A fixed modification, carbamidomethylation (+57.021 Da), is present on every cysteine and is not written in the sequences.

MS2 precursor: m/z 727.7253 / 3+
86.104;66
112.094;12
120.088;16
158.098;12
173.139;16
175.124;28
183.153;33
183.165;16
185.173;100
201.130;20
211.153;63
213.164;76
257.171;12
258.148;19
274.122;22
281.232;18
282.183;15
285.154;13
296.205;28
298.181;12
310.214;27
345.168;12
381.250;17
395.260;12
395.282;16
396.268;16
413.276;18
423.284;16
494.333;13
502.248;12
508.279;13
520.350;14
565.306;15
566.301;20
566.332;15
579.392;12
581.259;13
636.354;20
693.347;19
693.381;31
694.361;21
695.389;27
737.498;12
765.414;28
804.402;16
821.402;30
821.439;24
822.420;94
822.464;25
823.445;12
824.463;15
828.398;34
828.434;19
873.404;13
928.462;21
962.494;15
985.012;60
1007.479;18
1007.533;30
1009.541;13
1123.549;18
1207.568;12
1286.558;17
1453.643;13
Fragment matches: 158.098 -> y1-NH3; 175.124 -> y1; 213.164 -> b2; 257.171 -> y2-NH3; 285.154 -> int. VGAG; 298.181 -> int. SLP; 310.214 -> int. PLV; 381.250 -> int. PLVA; 395.260 -> b4-H2O; 413.276 -> b4; 508.279 -> y4; 565.306 -> y5; 636.354 -> y6; 693.381 -> y7; 804.402 -> y9-NH3; 821.439 -> y9; 828.398 -> y17^2+; 928.462 -> y19^2+; 985.012 -> y20^2+; 1007.533 -> y11
Top candidate: LVLSLPLVAMDSVGAGAGSFVR with a sodium ion in place of a proton (+21.982 Da); the site is not settled (prob. 90%)
Observed mass: 2180.154 Da

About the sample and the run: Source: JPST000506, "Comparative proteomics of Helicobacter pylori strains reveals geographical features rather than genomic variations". Cleavage enzyme: trypsin.